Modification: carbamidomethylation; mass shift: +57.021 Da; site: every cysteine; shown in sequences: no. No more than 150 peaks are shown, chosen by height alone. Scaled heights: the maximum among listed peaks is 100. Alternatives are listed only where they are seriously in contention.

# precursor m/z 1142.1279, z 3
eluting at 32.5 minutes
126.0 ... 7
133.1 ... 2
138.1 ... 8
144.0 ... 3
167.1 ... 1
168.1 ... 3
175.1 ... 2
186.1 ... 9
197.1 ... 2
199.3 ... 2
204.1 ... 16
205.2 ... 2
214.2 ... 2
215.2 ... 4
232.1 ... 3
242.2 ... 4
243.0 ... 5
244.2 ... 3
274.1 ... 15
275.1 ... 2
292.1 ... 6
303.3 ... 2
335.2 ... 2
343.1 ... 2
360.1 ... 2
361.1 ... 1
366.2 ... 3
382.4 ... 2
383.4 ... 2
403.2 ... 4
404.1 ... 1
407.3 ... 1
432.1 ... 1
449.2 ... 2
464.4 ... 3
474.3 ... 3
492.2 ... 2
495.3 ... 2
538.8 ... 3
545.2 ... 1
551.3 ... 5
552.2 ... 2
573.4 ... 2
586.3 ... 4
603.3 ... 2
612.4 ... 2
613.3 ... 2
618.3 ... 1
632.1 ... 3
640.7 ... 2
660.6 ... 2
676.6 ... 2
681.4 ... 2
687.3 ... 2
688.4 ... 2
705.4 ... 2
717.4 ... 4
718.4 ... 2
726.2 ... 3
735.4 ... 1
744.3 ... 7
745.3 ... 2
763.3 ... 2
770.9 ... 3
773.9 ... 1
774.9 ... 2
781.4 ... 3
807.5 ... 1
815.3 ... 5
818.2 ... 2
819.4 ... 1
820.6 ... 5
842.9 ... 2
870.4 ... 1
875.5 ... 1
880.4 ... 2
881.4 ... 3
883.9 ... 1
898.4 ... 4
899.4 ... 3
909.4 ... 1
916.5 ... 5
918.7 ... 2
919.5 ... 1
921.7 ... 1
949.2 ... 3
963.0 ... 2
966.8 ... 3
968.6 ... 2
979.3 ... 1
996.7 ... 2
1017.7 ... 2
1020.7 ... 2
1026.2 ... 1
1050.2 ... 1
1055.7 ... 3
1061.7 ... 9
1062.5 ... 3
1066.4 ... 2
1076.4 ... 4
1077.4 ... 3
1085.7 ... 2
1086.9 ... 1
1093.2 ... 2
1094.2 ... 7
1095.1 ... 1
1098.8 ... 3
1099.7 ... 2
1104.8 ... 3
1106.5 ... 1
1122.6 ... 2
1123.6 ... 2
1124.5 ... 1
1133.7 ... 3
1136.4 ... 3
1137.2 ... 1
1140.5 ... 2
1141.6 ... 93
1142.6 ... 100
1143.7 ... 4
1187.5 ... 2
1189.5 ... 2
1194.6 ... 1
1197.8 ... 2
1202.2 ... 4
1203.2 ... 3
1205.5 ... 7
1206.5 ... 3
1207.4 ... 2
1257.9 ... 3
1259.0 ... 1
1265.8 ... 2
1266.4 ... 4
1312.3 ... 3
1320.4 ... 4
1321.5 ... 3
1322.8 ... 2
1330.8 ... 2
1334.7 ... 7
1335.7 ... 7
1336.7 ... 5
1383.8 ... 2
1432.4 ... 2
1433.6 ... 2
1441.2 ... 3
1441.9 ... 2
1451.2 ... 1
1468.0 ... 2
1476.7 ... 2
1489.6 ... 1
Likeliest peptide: IQ[+0.9840]CAAGYEQSEHNVCQDIDECTAGTHNCR
Probability: 70%
Also possible: IQCAAGYEQ[+0.9840]SEHNVCQDIDECTAGTHNCR (20%); IQCAAGYEQSEHN[+0.9840]VCQDIDECTAGTHNCR (5%)
These differ only in where the modification sits.
Protein: EGF-containing fibulin-like extracellular matrix protein 1 (EFEMP1, Q12805); Organism: Homo sapiens; Precursor neutral mass: 3423.362 Da
Peak assignments, taking the likeliest candidate:
  175.1 y1
  243.0 b2
  335.2 y2
  403.2 b3
  404.1 b3 M+1
  449.2 y3
  474.3 b4
  545.2 b5
  586.3 y4
  687.3 y5
  688.4 b12^2
  744.3 y6
  745.3 y6 M+1
  815.3 y7
  916.5 y8
  968.6 y16^2
  1061.7 y27^3
  1076.4 y9
  1077.4 y9 M+1
  1094.2 y18^2
  1202.2 y20^2
  1205.5 y10
  1206.5 y10 M+1
  1433.6 y12
  1489.6 b13

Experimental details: The biological material was derived from Homo sapiens. Sample details: material: cerebrospinal fluid; clinical group: non-pregnant. Digestion protease: trypsin. Fragmentation by HCD; spectra measured on Orbitrap Fusion Lumos. Fragment masses are of low resolution, good to about 0.5 m/z.